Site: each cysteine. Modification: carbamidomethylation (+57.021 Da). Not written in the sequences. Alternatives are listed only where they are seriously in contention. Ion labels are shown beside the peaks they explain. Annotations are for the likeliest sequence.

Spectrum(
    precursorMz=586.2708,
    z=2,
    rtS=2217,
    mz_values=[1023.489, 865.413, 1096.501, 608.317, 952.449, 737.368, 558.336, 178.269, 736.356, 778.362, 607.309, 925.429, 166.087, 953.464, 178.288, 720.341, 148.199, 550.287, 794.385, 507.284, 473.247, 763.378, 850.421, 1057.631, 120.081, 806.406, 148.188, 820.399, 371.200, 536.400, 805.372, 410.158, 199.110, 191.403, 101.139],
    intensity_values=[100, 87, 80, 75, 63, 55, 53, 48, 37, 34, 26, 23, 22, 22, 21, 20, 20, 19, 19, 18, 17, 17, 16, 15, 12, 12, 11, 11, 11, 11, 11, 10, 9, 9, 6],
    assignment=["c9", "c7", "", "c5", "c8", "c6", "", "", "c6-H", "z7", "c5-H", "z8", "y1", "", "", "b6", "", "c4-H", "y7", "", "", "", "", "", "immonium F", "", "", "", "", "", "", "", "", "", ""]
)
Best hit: ETFRGEQSAF, probability 0.99
Mods: none; Molecular formula: C51H74N14O18; Precursor error: -3.0 ppm; Bond coverage: 7 of 9; Protein: Trafficking protein particle complex subunit 14 (TRAPPC14, Q8WVR3); Protein positions: 200-209; Observed mass: 1170.527 Da

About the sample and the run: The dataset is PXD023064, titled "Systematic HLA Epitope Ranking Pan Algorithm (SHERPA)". Origin (species): Homo sapiens. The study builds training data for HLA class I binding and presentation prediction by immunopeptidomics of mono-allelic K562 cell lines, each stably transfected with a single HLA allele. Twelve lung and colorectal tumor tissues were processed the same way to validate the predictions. Measurement was carried out with no protease digestion. Instrument: Orbitrap Fusion Lumos (fragmentation by EThcD).